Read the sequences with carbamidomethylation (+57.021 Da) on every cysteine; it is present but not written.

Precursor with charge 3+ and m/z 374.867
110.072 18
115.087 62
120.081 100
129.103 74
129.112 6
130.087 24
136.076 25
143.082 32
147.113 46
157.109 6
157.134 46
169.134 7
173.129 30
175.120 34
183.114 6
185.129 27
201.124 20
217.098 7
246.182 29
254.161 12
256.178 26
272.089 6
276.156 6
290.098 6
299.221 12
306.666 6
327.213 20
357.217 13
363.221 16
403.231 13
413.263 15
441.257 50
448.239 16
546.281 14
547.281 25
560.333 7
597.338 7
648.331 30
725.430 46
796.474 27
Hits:
* RVANFSSDVK, 0.99
Mods: none; Chemical formula: C48H79N15O16; Bonds covered: 6 of 9; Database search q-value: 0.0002; Residues whose order the peaks leave open: R1-V2, F5-S6, S7-D8
Ion assignments: b2-NH3 2+ 120.081 | y1-H2O 129.103 | b4 441.257 | y1 147.113 | y2 246.182 | b2 256.178 | y1-NH3 130.087 | b3 327.213 | y4 448.239 | a4 413.263 | a3 299.221 | int(SSD-H2O) 272.089 | a1 129.112 | int(SSD) 290.098

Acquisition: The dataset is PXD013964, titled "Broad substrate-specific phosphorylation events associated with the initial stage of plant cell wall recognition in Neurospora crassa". The sample is from Neurospora crassa. Experimental condition: strain: FGSC 2489; genotype: wild type; medium: Vogel's salts, pre-grown on 2% sucrose; treatment: cellobiose; dose: 0.5%; time: 2 minute. Proteins were cut into peptides with trypsin. Instrument: Q Exactive.